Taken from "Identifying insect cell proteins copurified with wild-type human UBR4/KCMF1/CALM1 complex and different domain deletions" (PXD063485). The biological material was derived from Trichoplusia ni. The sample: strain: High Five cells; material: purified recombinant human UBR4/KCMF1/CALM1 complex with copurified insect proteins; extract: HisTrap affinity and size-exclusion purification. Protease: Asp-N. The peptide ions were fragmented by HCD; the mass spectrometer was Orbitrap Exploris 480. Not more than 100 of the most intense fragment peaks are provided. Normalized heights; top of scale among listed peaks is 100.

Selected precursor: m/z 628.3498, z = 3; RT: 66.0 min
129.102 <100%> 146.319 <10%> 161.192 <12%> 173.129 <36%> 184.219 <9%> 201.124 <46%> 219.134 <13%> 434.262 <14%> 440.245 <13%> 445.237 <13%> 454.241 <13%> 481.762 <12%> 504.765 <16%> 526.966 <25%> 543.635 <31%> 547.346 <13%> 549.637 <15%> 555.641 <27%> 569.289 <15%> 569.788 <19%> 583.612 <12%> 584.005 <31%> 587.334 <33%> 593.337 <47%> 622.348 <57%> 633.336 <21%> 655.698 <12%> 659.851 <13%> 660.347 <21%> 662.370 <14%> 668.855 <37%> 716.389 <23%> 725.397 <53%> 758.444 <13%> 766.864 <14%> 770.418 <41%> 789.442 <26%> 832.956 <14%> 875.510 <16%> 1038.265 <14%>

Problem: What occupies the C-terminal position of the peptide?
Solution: That is serine (S).

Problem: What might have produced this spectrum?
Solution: DIQRAVSHTEKALKSLS
Probability: 0.99

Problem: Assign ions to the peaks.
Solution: a2 = 201.124; y2 = 219.134; y4 = 434.262; b8-H2O++ = 445.237; b8++ = 454.241; b9++ = 504.765; y5 = 547.346; b10++ = 569.289; b10++ isotope = 569.788; prec-H2O+++ = 622.348; b11++ = 633.336; b12-H2O++ = 659.851; b12-NH3++ = 660.347; b12++ = 668.855; b13-H2O++ = 716.389; b13++ = 725.397; b7 = 770.418; b14++ = 789.442; b15++ = 832.956; y8 = 875.510

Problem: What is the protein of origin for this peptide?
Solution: Zinc finger RNA-binding protein isoform X1 (LOC113503285, A0A7E5WJM6), residues 552 to 568.

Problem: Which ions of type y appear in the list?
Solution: y2, y4, y5 and y8.